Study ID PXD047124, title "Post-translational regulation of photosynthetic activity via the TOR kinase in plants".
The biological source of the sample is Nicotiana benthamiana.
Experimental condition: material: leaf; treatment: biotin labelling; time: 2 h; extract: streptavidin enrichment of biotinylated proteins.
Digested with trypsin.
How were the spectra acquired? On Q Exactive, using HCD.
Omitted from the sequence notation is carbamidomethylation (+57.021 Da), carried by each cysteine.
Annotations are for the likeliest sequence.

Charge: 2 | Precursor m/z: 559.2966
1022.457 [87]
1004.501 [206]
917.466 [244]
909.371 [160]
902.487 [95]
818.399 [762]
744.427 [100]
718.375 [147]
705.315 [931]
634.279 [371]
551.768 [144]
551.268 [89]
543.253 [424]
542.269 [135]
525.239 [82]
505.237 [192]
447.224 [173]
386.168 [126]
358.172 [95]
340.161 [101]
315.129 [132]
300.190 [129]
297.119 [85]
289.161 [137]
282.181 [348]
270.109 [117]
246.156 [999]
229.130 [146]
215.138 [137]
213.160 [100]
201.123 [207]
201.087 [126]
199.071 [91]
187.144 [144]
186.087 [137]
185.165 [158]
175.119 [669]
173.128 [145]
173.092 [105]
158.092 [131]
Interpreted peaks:
175.119 y1 +R
505.237 y4 +SNE
634.279 y5 +E
705.315 y6 +A
818.399 y7 +L
917.466 y8 +V
1004.501 y9 +S
201.123 b2 +LS
300.190 b3 +V
158.092 y1-NH3
282.181 b3-H2O
173.128 a2
173.092 int(AE-CO)
185.165 int(VL-CO)
201.087 int(AE)
213.160 int(VL)
Sequences that fit:
1. LSVLAESNER [99%]
Modified residues: none
Monoisotopic mass: 1116.5775 Da
Explained intensity: 54%
Backbone bonds with an ion: 7 of 9
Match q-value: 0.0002
Stretches of unproven order: S7-E9